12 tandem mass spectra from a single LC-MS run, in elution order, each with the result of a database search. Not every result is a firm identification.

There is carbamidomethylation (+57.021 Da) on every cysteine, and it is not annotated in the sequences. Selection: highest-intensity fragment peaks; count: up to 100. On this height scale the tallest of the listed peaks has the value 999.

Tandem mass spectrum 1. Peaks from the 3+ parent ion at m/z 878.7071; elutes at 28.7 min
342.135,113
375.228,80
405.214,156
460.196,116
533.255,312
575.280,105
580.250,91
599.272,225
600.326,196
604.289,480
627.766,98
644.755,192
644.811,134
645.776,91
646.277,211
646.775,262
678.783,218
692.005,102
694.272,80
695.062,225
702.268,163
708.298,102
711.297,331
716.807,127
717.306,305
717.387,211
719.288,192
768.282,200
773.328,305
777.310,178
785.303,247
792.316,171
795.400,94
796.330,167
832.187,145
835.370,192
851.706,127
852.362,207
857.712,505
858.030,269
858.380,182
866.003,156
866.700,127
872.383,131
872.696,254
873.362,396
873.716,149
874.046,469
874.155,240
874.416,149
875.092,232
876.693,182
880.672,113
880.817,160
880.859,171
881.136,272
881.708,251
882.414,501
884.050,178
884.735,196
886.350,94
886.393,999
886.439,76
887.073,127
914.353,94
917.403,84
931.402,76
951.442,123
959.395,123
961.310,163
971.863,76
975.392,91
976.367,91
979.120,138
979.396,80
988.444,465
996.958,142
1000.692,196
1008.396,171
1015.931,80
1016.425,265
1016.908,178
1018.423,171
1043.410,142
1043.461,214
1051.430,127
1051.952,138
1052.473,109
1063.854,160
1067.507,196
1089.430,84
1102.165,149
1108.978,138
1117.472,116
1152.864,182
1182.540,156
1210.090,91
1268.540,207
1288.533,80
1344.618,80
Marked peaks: 460.20 b4+ | 533.26 y4+ | 599.27 y10++ | 604.29 y5+ | 645.78 b12++ | 717.39 y6+ | 719.29 b13++ | 773.33 y13++ | 852.36 y15++ | 872.70 precursor-H2O+++ | 931.40 b8+ | 959.40 b17++ | 1015.93 b18++ | 1051.43 b19++
Matches:
#1 KSDEINDEGTNSM[+15.9949]MSDFIAEQEK: 0.60
#2 KSDEINDEGTNSMM[+15.9949]SDFIAEQEK: 0.30
Protein: DNA protection during starvation protein (dps, A0AAC9GJ53)

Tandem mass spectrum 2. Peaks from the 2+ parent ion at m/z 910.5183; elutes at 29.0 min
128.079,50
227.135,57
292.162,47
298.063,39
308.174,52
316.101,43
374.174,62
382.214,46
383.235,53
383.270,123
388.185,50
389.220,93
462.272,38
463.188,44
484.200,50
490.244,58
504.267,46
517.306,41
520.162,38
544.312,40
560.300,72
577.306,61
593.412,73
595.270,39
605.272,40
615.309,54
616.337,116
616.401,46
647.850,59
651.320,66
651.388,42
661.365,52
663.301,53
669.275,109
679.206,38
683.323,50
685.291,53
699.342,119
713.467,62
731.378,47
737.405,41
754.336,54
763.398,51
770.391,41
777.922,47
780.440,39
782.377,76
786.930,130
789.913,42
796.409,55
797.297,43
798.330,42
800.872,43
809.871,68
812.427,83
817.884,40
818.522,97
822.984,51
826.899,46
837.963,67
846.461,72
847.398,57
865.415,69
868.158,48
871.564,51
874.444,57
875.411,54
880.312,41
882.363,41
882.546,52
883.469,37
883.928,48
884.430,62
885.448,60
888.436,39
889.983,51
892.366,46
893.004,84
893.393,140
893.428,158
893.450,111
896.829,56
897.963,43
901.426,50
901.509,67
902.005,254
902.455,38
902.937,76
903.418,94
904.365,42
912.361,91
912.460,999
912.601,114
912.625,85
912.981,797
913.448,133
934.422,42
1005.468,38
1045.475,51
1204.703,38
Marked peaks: 383.27 b3+ | 389.22 y3+ | 593.41 b5+ | 616.34 y5+ | 731.38 y6+ | 780.44 b14++ | 818.52 b7+ | 901.51 precursor-H2O++ | 902.01 precursor-NH3++ | 1204.70 b11+
Matches:
#1 ILRPIPQSALDLNQNK: 0.90
Mods: none | Error: -5.2 ppm | Intensity explained: 12%

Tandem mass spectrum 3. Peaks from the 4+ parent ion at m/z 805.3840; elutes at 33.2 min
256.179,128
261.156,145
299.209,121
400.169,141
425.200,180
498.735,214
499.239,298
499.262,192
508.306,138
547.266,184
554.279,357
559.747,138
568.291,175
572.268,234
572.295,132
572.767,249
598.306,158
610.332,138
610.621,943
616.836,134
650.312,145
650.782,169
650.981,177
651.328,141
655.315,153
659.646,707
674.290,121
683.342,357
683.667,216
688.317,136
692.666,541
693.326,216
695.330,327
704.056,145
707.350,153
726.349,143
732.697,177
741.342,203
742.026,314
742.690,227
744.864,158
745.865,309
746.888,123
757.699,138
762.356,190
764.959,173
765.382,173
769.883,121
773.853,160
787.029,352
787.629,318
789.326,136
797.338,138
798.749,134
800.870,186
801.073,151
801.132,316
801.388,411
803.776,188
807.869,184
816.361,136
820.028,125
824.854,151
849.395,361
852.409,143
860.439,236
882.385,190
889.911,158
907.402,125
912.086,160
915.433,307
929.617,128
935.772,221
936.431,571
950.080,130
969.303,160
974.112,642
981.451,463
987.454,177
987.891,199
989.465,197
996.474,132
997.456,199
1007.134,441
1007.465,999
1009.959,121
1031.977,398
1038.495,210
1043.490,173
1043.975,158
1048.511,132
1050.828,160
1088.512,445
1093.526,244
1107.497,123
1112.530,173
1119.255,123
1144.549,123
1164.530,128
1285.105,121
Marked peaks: 261.16 y2+ | 299.21 b3+ | 425.20 y7++ | 498.74 y8++ | 499.26 b9++ | 572.27 y9++ | 572.77 y9++ 13C | 610.62 b16+++ | 659.65 b17+++ | 692.67 b18+++ | 695.33 y11++ | 741.34 y18+++ | 745.87 b13++ | 762.36 y6+ | 787.03 y19+++ | 787.63 y26++++ | 800.87 precursor-H2O++++ | 801.13 precursor-NH3++++ | 801.39 precursor-NH3++++ 13C | 849.40 y7+ | 860.44 b8+ | 912.09 y22+++ | 915.43 b16++ | 935.77 y23+++ | 974.11 y24+++ | 996.47 y8+ | 1007.13 y25+++ | 1007.47 y25+++ 13C | 1038.50 b18++ | 1285.11 y21-H2O++
Matches:
#1 AKVDAFIDHHLQDSHDFVFFSDEKENK: 0.99
Mods: none | Error: -1.1 ppm | Intensity explained: 44% | Protein: ATP synthase subunit a (atpB, A0AAC9CYT7)

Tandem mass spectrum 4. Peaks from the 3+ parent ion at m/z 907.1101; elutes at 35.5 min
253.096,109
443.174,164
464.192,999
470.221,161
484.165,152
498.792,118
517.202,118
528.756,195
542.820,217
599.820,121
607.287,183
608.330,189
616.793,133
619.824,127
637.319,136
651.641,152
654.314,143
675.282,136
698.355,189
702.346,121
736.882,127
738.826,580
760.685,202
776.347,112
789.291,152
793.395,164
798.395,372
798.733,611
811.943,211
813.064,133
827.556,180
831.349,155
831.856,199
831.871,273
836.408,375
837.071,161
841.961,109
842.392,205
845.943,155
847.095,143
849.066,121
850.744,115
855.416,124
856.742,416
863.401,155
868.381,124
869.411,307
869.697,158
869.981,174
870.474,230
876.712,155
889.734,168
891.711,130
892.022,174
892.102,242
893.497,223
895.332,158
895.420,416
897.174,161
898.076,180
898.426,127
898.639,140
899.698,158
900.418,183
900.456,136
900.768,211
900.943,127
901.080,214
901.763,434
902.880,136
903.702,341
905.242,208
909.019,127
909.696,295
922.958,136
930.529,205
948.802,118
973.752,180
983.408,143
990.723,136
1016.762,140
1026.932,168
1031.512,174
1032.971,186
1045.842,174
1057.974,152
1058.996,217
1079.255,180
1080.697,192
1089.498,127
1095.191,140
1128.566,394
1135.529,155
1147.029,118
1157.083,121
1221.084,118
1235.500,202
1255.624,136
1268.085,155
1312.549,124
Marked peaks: 464.19 b3+ | 798.40 y20+++ | 798.73 y20+++ 13C | 811.94 y14++ | 831.35 b13++ | 831.86 b13++ 13C | 930.53 y8+ | 1057.97 b17++ | 1128.57 y19++
Matches:
#1 YYHPEYEDHLKADQPLDFGLIR: 0.60

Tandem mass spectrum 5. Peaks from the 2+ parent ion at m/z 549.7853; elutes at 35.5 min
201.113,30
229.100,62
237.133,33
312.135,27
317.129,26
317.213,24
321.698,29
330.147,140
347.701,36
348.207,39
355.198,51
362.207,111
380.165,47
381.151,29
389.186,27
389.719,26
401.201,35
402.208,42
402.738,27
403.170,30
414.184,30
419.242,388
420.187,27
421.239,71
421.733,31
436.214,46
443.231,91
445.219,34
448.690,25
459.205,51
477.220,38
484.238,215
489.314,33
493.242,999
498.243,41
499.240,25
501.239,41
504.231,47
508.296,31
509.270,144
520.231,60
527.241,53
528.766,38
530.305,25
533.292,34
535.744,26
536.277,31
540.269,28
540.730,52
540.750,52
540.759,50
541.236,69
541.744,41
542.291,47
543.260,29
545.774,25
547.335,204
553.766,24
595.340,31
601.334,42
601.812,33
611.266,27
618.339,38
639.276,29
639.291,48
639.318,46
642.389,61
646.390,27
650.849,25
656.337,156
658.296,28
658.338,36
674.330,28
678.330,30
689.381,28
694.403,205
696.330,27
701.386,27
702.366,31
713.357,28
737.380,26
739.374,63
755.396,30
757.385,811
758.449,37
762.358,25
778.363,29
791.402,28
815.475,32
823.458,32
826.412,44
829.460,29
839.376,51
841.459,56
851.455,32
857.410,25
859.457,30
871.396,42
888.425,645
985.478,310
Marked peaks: 229.10 int PM | 312.14 int PMT-H2O | 330.15 int PMT | 380.17 int MTF | 443.23 b4+ | 484.24 y8-H2O++ | 493.24 y8++ | 509.27 y4+ | 639.32 y5-NH3+ | 656.34 y5+ | 739.37 y6-H2O+ | 757.39 y6+ | 871.40 y7-NH3+ | 888.43 y7+ | 985.48 y8+
Matches:
#1 LPMTFFSQK: 0.99
Mods: none | Error: -1.7 ppm | Intensity explained: 50%

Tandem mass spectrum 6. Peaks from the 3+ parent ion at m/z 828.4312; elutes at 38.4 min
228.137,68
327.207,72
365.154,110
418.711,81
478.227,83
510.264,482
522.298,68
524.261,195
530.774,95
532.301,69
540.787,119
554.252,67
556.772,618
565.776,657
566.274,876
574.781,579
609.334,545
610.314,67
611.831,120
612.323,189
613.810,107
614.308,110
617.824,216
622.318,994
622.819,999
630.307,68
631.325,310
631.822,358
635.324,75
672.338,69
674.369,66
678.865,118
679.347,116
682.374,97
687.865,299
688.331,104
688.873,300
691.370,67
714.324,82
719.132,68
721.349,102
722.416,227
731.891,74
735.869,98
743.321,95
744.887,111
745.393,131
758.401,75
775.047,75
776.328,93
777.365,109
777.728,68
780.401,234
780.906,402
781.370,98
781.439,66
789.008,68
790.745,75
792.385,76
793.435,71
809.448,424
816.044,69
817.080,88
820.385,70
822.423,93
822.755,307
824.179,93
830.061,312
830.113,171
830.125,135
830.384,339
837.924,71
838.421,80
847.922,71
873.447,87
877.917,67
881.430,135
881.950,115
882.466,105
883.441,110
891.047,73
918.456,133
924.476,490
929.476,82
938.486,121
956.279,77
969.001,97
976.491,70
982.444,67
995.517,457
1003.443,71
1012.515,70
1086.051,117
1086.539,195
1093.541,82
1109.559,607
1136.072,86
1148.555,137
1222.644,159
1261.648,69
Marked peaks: 478.23 b4+ | 510.26 y4+ | 524.26 b9++ | 565.78 b10-H2O++ | 566.27 b10-NH3++ | 574.78 b10++ | 609.33 y5+ | 611.83 y11++ | 622.32 b11-H2O++ | 622.82 b11-NH3++ | 631.33 b11++ | 631.82 b11++ 13C | 678.87 b12-H2O++ | 679.35 b12-NH3++ | 687.87 b12++ | 721.35 b6+ | 722.42 y6+ | 735.87 b13-H2O++ | 744.89 b13++ | 745.39 b13++ 13C | 780.40 b14++ | 780.91 b14++ 13C | 809.45 y7+ | 822.42 precursor-H2O+++ | 822.76 precursor-NH3+++ | 837.92 b15++ | 838.42 b15++ 13C | 873.45 y16-NH3++ | 881.43 b16++ | 924.48 y8+ | 929.48 b17-NH3++ | 995.52 y9+ | 1109.56 y10+ | 1148.56 b10+ | 1222.64 y11+ | 1261.65 b11+
Matches:
#1 YSNIKDPQTTILNADSLVTYAR: 0.99
Mods: none | Error: +0.6 ppm | Intensity explained: 61%

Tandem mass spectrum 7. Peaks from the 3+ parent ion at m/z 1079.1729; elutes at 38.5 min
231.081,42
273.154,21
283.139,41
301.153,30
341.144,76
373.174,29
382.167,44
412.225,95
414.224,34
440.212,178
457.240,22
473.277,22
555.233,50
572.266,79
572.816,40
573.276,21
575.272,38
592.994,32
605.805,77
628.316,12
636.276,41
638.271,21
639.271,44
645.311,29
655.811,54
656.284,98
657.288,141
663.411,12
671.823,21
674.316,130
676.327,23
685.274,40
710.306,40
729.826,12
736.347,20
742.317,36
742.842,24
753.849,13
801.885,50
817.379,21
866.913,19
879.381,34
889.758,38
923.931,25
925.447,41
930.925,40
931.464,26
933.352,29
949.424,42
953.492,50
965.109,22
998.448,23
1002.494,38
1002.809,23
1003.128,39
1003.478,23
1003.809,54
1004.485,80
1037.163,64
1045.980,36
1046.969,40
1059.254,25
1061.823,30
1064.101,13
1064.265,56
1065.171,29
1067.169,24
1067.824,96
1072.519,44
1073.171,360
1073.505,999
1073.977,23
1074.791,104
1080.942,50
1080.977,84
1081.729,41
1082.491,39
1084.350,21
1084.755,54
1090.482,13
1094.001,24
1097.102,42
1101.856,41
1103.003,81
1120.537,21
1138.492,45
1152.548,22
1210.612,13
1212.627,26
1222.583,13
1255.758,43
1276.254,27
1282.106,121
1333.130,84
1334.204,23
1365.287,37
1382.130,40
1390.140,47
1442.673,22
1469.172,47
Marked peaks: 273.15 a3+ | 283.14 b3-H2O+ | 301.15 b3+ | 341.14 b4-NH3+ | 373.17 int GVDT | 440.21 b5-NH3+ | 457.24 b5+ | 473.28 int PYVL | 555.23 b6-NH3+ | 572.27 b6+ | 605.81 y11++ | 636.28 int PEGNHT | 656.28 b7-NH3+ | 817.38 y14++ | 866.91 y15++ | 923.93 y16++ | 1002.81 y27+++ | 1045.98 y18++ | 1073.17 precursor-H2O+++ | 1073.51 precursor-NH3+++ | 1094.00 y19-NH3++ | 1210.61 y11+ | 1282.11 y22++ | 1390.14 y24++
Matches:
#1 QTAGVDTPYVLEDNVYEMPEGNHTIISDK: 0.90
Mods: none | Error: -1.8 ppm | Intensity explained: 44%

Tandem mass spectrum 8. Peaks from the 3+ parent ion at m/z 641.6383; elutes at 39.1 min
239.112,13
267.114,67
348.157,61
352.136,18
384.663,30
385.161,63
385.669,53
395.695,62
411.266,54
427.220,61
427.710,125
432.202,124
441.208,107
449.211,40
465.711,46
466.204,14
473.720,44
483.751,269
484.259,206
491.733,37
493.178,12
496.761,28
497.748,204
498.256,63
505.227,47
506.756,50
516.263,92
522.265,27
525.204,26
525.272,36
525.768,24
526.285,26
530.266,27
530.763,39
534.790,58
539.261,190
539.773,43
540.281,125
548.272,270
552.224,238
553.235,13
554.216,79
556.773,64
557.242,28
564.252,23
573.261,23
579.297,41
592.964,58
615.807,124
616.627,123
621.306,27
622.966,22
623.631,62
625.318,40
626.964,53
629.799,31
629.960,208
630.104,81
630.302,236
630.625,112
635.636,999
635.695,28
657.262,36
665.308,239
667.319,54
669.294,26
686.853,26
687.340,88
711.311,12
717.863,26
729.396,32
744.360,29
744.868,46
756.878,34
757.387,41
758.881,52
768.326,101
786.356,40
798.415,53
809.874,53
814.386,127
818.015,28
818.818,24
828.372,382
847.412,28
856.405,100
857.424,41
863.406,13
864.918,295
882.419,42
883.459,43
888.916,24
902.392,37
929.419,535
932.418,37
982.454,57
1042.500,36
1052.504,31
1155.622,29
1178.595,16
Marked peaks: 239.11 int HT | 384.66 b7++ | 432.20 b8-H2O++ | 441.21 b8++ | 497.75 b9++ | 525.20 b5+ | 539.26 b10-H2O++ | 548.27 b10++ | 552.22 y4+ | 629.80 b11++ | 635.64 precursor-H2O+++ | 665.31 y5+ | 756.88 y12++ | 768.33 b7+ | 814.39 y13++ | 828.37 y6+ | 856.41 y14-NH3++ | 863.41 b8-H2O+ | 864.92 y14++ | 929.42 y7+ | 1042.50 y8+
Matches:
#1 GHTDNDKLLTYLDMMR: 0.99
Mods: none | Error: -5.0 ppm | Intensity explained: 48%

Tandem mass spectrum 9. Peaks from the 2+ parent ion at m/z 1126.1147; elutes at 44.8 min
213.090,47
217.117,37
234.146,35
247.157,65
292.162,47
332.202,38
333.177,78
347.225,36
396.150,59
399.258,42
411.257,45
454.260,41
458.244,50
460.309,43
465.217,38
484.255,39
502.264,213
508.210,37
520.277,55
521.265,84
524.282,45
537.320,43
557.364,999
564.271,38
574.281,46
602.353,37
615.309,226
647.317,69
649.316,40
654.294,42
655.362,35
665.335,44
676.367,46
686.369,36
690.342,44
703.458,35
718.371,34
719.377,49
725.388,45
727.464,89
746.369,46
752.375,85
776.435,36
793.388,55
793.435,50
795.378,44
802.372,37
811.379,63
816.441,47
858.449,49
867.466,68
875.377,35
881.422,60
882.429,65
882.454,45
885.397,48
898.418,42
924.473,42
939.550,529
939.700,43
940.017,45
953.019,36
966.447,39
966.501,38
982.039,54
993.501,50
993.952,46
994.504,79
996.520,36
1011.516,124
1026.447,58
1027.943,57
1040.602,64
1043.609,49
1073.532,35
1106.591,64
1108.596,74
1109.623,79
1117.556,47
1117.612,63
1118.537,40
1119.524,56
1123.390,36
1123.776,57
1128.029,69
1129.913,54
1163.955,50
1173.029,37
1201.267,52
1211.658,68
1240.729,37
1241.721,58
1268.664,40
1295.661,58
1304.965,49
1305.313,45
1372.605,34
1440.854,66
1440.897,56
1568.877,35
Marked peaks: 217.12 y2-NH3+ | 234.15 y2+ | 347.23 y3+ | 460.31 y4+ | 502.26 b5-H2O+ | 520.28 b5+ | 557.36 y5+ | 665.34 b6-H2O+ | 727.46 y7+ | 776.44 y15-NH3++ | 793.39 b7-H2O+ | 898.42 b8+ | 939.55 y9+ | 940.02 y17++ | 982.04 y18-NH3++ | 993.50 b9-H2O+ | 994.50 b9-NH3+ | 1011.52 b9+ | 1040.60 y10+ | 1106.59 b10-H2O+ | 1109.62 y11-H2O+ | 1117.61 precursor-NH3++ | 1240.73 y12+ | 1295.66 b12-NH3+ | 1440.85 y14+ | 1568.88 y15+
Matches:
#1 ASITFYQSLLSTPDGLPLLSK: 0.99
Mods: none | Error: +0.0 ppm | Intensity explained: 45%

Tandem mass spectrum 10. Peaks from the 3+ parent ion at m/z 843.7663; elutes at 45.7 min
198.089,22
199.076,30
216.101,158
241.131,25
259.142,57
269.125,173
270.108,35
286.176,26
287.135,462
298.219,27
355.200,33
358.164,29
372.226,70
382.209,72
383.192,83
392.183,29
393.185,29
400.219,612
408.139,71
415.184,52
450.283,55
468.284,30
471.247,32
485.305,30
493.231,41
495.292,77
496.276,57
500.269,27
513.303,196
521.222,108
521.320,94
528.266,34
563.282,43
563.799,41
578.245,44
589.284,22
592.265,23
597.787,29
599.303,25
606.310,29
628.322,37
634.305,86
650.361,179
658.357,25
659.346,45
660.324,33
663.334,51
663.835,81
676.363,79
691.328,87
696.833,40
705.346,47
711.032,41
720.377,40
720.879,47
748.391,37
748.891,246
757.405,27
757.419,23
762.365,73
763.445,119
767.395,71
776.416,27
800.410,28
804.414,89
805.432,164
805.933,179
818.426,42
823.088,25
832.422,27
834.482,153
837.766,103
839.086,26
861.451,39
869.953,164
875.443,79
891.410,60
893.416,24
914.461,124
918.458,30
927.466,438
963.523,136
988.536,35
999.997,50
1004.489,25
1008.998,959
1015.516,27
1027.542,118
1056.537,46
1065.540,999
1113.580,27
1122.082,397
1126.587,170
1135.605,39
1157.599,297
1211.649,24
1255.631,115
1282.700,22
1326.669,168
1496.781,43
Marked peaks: 198.09 b2-H2O+ | 216.10 b2+ | 259.14 a3+ | 269.13 b3-H2O+ | 270.11 b3-NH3+ | 286.18 int TAI | 287.14 b3+ | 372.23 a4+ | 382.21 b4-H2O+ | 383.19 b4-NH3+ | 392.18 int LYD | 400.22 b4+ | 408.14 int YDE | 415.18 int DELG | 450.28 y3+ | 485.31 a5+ | 495.29 b5-H2O+ | 496.28 b5-NH3+ | 513.30 b5+ | 521.22 int LYDE | 521.32 y4+ | 563.80 y9++ | 628.32 y10++ | 650.36 y5+ | 658.36 b6-H2O+ | 659.35 b6-NH3+ | 663.84 y11++ | 676.36 b6+ | 720.38 y12++ | 720.88 y12++ 13C | 748.39 y19+++ | 748.89 y13++ | 763.45 y6+ | 805.43 y14++ | 805.93 y14++ 13C | 834.48 y7+ | 837.77 precursor-H2O+++ | 869.95 y15++ | 918.46 y16-H2O++ | 927.47 y16++ | 963.52 y8+ | 1000.00 y17-H2O++ | 1009.00 y17++ | 1015.52 b9-H2O+ | 1056.54 y18-H2O++ | 1065.54 y18++ | 1122.08 y19++ | 1126.59 y9+ | 1157.60 y20++ | 1255.63 y10+ | 1326.67 y11+ | 1496.78 y13+
Matches:
#1 NTAILYDELGLAEYEAIEAFKR: 0.99
Mods: none | Error: -1.1 ppm | Intensity explained: 80%
Apparently also in the isolation window: MMPYSDKGNLIAAILFYENTLK [z=3] - 767.40 y6+ | 914.46 y7+ | 1027.54 y8+ | 1282.70 y11+

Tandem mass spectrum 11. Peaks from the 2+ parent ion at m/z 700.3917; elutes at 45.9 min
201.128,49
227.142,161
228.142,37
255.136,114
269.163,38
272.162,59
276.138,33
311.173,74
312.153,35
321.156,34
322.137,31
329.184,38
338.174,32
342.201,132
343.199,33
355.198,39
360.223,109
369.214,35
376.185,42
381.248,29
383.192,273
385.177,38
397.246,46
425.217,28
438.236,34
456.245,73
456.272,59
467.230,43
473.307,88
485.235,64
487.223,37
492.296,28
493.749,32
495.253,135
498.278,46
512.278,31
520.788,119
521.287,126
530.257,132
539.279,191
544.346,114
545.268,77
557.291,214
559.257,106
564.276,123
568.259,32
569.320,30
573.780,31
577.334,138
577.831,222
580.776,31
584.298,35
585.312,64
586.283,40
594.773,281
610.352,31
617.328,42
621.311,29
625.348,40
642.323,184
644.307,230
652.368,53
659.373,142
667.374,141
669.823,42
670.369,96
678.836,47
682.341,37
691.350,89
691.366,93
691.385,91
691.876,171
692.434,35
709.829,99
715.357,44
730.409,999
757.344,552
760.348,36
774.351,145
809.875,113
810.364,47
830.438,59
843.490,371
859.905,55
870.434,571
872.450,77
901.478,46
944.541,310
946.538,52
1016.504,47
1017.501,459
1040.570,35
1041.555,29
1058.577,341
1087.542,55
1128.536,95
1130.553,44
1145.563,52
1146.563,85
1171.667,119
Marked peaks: 311.17 int LNT-H2O | 329.18 int LNT | 342.20 b3+ | 343.20 y3-NH3+ | 360.22 y3+ | 438.24 b4-H2O+ | 456.25 b4+ | 473.31 y4+ | 520.79 y10-H2O++ | 521.29 y10-NH3++ | 539.28 b5-H2O+ | 544.35 y5+ | 557.29 b5+ | 577.33 y11-H2O++ | 577.83 y11-NH3++ | 652.37 b6-H2O+ | 659.37 y6+ | 670.37 b6+ | 691.39 precursor-H2O++ | 691.88 precursor-NH3++ | 730.41 y7+ | 843.49 y8+ | 944.54 y9+ | 1040.57 b10+ | 1041.56 y10-NH3+ | 1058.58 y10+ | 1171.67 y11+
Matches:
#1 DILNTIADALNVK: 0.99
Mods: none | Error: -2.1 ppm | Intensity explained: 41%

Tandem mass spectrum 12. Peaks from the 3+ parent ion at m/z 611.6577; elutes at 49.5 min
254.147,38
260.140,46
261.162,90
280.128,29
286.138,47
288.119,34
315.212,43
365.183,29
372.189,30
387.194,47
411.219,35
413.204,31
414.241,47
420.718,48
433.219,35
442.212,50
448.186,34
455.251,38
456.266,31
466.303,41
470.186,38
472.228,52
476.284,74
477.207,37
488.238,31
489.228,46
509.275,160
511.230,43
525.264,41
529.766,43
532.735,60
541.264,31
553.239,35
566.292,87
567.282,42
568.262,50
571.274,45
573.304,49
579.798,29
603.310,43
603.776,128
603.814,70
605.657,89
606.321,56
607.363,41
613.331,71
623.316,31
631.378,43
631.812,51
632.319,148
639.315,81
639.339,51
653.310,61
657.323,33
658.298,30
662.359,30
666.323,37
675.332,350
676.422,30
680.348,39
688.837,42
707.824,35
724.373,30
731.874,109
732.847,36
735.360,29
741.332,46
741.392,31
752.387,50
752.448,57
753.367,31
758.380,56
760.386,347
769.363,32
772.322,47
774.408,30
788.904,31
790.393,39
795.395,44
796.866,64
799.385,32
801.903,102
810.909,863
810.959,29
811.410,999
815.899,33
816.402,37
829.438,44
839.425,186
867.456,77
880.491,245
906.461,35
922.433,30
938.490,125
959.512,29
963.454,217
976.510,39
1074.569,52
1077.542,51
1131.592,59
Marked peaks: 466.30 b5-H2O+ | 476.28 y4+ | 509.28 y9++ | 566.29 y11++ | 605.66 precursor-H2O+++ | 623.32 y12-NH3++ | 631.81 y12++ | 639.34 y5+ | 666.32 y13-H2O++ | 675.33 y13++ | 731.87 y14++ | 741.39 b8-H2O+ | 760.39 y15++ | 801.90 y16-H2O++ | 810.91 y16++ | 811.41 y16++ 13C | 867.46 y17++ | 880.49 y8+ | 1074.57 y10+ | 1131.59 y11+
Matches:
#1 VITGLSMGGHGALYLSTR: 0.99
Mods: none | Error: -5.5 ppm | Intensity explained: 49%
Apparently also in the isolation window: GVEVSLSYQNK [z=2] - 286.14 b3+ | 752.39 y6+ | 839.43 y7+ | 938.49 y8+

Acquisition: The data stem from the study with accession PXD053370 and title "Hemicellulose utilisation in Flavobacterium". The sample is from Flavobacterium sp. F52. Sample details: strain: DSM2064 (UW101); material: whole cells; medium: minimal A medium with xyloglucan. Digestion of the proteins employed trypsin. Instrument used: Orbitrap Fusion.